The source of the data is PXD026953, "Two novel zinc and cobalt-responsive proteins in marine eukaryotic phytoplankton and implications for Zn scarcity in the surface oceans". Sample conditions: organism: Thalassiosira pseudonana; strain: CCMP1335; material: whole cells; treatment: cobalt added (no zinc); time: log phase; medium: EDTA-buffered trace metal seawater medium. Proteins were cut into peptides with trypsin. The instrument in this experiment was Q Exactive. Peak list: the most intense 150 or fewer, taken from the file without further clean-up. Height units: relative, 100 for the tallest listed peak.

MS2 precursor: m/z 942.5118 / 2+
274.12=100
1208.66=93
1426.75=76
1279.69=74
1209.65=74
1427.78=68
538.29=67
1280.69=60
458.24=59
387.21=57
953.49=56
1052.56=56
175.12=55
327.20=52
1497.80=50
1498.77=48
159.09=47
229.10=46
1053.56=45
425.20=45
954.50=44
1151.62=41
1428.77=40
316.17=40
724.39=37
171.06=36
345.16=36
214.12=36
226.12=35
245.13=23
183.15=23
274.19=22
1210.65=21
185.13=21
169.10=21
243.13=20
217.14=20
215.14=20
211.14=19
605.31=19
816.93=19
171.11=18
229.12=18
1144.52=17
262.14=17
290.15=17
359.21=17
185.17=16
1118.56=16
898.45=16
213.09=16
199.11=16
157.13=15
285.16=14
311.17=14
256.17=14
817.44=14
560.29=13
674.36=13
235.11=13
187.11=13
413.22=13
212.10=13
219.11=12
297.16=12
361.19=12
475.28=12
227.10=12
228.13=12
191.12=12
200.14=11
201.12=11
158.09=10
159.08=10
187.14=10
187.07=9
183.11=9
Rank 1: AAMLAFAGVVTQSVLYDK
Estimated probability: 90%
Modifications: none | Molecular formula: C86H138N20O25S | Monoisotopic mass: 1882.9863 Da | Precursor error: +12.1 ppm | Explained intensity: 60% | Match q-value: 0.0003 | Precursor neutral mass: 1883.009 Da
Fragment assignments:
| m/z | ion |
|---|---|
| 274.12 | b(3) |
| 1208.66 | y(11) |
| 1426.75 | y(13) |
| 1279.69 | y(12) |
| 1209.65 | y(11) iso1 |
| 538.29 | y(4) |
| 1280.69 | y(12) iso1 |
| 458.24 | b(5) |
| 387.21 | b(4) |
| 953.49 | y(8) |
| 1052.56 | y(9) |
| 327.20 | int AGVV |
| 1497.80 | y(14) |
| 1053.56 | y(9) iso1 |
| 425.20 | y(3) |
| 954.50 | y(8) iso1 |
| 1151.62 | y(10) |
| 316.17 | int AML |
| 724.39 | y(6) |
| 245.13 | int ML |
| 185.13 | int LA |
| 169.10 | int SV-H2O |
| 217.14 | int ML-CO |
| 605.31 | b(6) |
| 262.14 | y(2) |
| 290.15 | int AFA |
| 359.21 | a(4) |
| 157.13 | int LA-CO |
| 256.17 | int GVV |
| 187.11 | int SV |
| 219.11 | int AF |
| 228.13 | int AGV |
| 191.12 | int AF-CO |
| 201.12 | int VT |
| 183.11 | int VT-H2O |